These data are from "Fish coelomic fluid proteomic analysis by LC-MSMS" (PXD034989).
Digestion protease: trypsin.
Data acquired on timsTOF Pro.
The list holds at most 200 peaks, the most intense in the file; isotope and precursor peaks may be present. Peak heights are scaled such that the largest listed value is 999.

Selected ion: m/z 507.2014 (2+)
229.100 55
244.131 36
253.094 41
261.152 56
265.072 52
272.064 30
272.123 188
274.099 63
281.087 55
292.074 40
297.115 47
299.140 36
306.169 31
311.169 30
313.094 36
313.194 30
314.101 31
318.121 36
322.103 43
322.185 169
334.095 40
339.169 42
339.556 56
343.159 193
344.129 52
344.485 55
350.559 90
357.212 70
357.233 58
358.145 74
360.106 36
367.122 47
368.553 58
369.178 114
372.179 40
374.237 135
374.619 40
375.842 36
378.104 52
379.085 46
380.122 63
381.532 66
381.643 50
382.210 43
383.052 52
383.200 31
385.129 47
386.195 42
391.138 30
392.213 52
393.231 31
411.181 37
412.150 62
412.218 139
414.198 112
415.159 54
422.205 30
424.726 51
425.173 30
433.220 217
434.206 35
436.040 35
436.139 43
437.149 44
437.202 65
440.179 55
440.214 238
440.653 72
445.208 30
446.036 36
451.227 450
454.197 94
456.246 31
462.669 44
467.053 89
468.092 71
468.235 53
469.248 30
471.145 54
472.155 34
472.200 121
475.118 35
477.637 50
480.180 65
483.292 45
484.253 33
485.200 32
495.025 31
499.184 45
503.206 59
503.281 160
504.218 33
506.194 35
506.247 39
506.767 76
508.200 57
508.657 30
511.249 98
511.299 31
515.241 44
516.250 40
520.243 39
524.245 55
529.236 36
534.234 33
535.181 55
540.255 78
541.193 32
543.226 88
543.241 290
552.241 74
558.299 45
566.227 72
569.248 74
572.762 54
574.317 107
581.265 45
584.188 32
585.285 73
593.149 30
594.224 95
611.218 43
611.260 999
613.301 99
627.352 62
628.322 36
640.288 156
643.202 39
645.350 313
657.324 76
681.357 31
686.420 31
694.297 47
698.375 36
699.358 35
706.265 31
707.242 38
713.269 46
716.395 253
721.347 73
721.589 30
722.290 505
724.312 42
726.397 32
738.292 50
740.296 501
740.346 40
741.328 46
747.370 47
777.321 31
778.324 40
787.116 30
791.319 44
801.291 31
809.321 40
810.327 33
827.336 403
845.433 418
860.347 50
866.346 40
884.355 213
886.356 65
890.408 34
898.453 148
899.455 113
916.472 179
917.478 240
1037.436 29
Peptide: EGSEC[Carbamidomethyl]EFR (prob. 0.99)
Mods: carbamidomethylation on C5
Molecular formula: C40H60N12O17S
Precursor mass error: -3.7 ppm
Bonds covered: 6 of 7
Interpreted peaks:
mz,ion
611.260,y4
722.290,y5-18
740.296,y5
451.227,y3
827.336,y6
433.220,y3-18
884.355,y7
322.185,y2
594.224,y4-17
274.099,b3
385.129,b4-18
437.149,C[Carbamidomethyl]EF internal
809.321,y6-18
866.346,y7-18
434.206,y3-17
810.327,y6-18 M+1